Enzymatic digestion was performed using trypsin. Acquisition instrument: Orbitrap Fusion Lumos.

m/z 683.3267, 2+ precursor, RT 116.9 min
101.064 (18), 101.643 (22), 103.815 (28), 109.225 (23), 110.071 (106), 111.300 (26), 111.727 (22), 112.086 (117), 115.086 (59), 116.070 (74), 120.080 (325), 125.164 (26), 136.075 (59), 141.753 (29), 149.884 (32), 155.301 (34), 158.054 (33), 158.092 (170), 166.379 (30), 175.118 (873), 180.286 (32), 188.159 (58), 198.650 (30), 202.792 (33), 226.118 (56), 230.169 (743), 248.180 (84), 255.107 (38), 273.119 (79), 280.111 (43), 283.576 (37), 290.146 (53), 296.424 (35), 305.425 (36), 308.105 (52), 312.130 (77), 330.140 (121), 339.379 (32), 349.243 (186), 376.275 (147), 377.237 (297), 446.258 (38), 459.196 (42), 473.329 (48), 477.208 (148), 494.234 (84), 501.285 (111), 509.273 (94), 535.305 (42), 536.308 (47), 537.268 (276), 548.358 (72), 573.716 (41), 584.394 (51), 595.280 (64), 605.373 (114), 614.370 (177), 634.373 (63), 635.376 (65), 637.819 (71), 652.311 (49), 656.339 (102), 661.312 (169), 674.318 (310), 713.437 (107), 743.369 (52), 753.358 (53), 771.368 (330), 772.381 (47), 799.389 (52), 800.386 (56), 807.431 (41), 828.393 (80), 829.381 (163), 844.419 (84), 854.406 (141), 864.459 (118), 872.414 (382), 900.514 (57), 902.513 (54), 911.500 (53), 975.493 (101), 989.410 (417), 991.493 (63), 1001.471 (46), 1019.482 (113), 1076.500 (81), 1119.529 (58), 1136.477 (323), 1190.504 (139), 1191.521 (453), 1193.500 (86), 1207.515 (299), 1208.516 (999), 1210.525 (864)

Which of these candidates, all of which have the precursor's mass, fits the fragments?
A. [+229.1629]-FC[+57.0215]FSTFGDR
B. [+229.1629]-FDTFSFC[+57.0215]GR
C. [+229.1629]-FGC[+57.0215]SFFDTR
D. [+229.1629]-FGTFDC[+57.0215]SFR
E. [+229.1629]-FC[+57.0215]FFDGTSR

Candidate A: [+229.1629]-FC[+57.0215]FSTFGDR.

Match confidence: very high
Interpreted peaks: 175.118 (y1), 290.146 (y2), 494.234 (y4), 595.280 (y5), 829.381 (y7), 989.410 (y8), 377.237 (b1), 537.268 (b2), 771.368 (b4), 872.414 (b5), 1019.482 (b6), 1076.500 (b7), 1191.521 (b8), 158.092 (y1-NH3), 273.119 (y2-NH3), 330.140 (y3-NH3), 477.208 (y4-NH3), 753.358 (b4-H2O), 854.406 (b5-H2O), 1001.471 (b6-H2O), 349.243 (a1), 509.273 (a2), 656.339 (a3), 743.369 (a4), 844.419 (a5), 991.493 (a6), 674.318 (p-H2O++), 280.111 (int(C[+57.0215]F-CO)), 308.105 (int(C[+57.0215]F)), 112.086 (imm. R-NH3), 120.080 (imm. F), 230.169 (whole tag)
Likely interfering peptide: [+229.1629]-GVDIVM[+15.9949]DPLGGSDTAK[+229.1629] [z=3] - 376.275 (y1), 501.285 (b3), 548.358 (y3), 614.370 (b4), 713.437 (b5), 864.459 (y7), 975.493 (b7)